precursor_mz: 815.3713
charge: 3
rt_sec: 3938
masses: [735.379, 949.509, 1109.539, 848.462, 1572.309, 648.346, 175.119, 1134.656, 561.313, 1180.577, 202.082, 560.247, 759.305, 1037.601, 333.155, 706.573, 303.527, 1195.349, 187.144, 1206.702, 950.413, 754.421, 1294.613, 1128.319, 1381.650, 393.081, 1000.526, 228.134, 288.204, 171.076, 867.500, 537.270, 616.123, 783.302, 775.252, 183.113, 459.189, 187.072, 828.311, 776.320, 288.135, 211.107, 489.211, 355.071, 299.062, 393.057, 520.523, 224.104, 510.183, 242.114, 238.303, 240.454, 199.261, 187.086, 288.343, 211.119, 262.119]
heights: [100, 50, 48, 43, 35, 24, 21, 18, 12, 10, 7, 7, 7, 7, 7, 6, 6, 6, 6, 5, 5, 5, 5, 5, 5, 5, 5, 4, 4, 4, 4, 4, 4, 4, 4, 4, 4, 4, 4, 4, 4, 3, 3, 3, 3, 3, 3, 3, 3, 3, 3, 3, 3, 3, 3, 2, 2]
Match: INDSSC(cam)VWTSNAC(cam)TISSSWLR - 99%
PTMs: carbamidomethylation on C6 and carbamidomethylation on C13 | Molecular formula: C102H158N30O36S2 | Matched intensity: 62% | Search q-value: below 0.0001 | Stretches of unproven order: I1-N2, D3-V7, W8-T9, S18-W19
Interpreted peaks:
mz,ion
735.379,y(6)
949.509,y(8)
1109.539,y(9)
848.462,y(7)
648.346,y(5)
175.119,y(1)
561.313,y(4)
1180.577,y(10)
202.082,SN internal
1294.613,y(11)
1381.650,y(12)
228.134,b(2)
288.204,y(2)
776.320,b(7)
288.135,WT internal
211.107,b(2)-17
489.211,WTSN internal

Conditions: Organism(s): Schistosoma mansoni. Sample conditions: material: esophageal fragment; time: adult, 45 days after mouse infection. The proteins underwent trypsin digestion.